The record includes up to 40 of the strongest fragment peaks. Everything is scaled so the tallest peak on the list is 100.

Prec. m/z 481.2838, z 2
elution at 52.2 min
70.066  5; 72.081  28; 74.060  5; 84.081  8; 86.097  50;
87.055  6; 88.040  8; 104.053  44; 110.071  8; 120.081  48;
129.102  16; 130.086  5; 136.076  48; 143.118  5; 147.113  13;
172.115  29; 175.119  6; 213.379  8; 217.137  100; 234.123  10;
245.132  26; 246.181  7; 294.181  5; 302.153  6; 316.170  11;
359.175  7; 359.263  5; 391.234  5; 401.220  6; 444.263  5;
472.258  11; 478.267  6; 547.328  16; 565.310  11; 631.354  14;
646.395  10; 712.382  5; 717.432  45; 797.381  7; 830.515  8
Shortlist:
1. MLAVGMLVK, 99%
PTMs: none | Chemical formula: C43H80N10O10S2 | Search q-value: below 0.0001 | Order taken from the database: none
Peaks accounted for: 217.137: a2; 86.097: Imm-L/I; 717.432: y7; 104.053: Imm-M; 72.081: Imm-V; 245.132: b2; 129.102: y1-18; 547.328: y5; 147.113: y1; 472.258: b5; 316.170: b3; 646.395: y6; 830.515: y8; 84.081: Imm-K-17; 359.175: internal AVGM; 246.181: y2; 302.153: internal GML; 401.220: internal VGML; 444.263: a5; 359.263: y3; 130.086: y1-17

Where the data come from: The analysed material came from Maribacter sp. MAR_2009_72. Sample details: strain: MAR_2009_72 (DSM 29384); material: cells; medium: HaHa_100V with 0.3 g/L casamino acids; treatment: galactose; dose: 2 g/L; time: harvest at OD600 0.25. The sample was digested using trypsin. Instrument: Q Exactive HF; fragmentation: HCD.